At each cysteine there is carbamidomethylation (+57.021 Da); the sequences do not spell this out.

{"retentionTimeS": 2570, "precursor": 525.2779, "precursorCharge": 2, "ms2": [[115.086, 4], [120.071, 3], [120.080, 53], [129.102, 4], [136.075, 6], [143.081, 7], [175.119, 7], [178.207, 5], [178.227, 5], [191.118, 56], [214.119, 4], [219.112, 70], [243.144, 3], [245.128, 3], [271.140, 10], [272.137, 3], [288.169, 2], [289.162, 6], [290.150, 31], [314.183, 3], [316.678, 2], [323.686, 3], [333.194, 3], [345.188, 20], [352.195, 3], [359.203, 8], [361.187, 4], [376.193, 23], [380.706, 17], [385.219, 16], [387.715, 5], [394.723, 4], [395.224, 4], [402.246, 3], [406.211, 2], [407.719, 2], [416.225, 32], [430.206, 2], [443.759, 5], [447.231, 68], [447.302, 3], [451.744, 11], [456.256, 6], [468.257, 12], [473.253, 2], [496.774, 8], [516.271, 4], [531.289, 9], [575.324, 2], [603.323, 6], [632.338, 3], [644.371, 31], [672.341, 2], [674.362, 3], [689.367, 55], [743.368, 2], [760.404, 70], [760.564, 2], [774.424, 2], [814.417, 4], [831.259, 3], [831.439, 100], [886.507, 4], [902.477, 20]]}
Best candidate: AFADRSNLR 70%
Neutral mass: 1048.541 Da
Annotation:
- y1, 175.12
- y3, 402.25
- y6, 760.40
- y6²⁺, 380.71
- y7, 831.44
- y7²⁺, 416.23
- b2, 219.11
- b3, 290.15
- y3-NH3, 385.22
- y7-NH3, 814.42
- b3-H2O, 272.14
- a2, 191.12
- precursor-H2O²⁺, 516.27
- int(ADRS), 430.21
- immonium F, 120.08

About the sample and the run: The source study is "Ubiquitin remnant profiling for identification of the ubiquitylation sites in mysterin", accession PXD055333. Sample from Homo sapiens. Sample conditions: strain: HEK293T; material: cells; genotype: mysterin RZ finger mutant (H4509A) overexpression; extract: K-ε-GG ubiquitin remnant peptide enrichment. Digestion enzyme: trypsin. Mass spectrometer: Orbitrap Fusion Lumos. Fragmentation method: HCD.